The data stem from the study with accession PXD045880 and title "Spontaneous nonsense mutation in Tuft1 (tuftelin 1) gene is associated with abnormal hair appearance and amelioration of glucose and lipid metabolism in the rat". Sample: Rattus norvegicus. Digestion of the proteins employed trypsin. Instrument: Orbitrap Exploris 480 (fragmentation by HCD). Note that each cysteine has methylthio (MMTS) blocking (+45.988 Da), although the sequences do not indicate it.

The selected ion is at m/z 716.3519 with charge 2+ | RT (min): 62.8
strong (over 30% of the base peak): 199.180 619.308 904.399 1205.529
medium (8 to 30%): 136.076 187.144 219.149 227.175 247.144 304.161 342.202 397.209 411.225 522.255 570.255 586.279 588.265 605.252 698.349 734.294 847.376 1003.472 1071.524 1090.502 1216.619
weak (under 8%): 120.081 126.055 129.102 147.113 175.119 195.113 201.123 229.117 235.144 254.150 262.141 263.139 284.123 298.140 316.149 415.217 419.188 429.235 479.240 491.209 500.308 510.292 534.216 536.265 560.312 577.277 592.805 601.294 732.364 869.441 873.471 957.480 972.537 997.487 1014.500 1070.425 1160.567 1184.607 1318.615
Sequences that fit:
1. ILDSVGIEADDER (very strong, 99%)
Elemental formula: C59H98N16O25
Calculated monoisotopic mass: 1430.6889 Da
Precursor mass error: +0.2 ppm
Explained intensity: 52%
Cleavages seen: 12 of 12
Observed mass: 1430.689 Da
Residues the ladder does not order: none
Labelled peaks: y8 at 904.399, y11 at 1205.529, a2 at 199.180, y6 at 734.294, b2 at 227.175, y10 at 1090.502, y9 at 1003.472, y2 at 304.161, y5 at 605.252, y7 at 847.376, b3 at 342.202, b4-H2O at 411.225, b4 at 429.235, y12 at 1318.615, y1 at 175.119, y3 at 419.188, int. LDSV at 415.217, b5-H2O at 510.292, int. LDS-H2O at 298.140, int. LD-CO at 201.123, int. LD at 229.117, int. LDS at 316.149, y4 at 534.216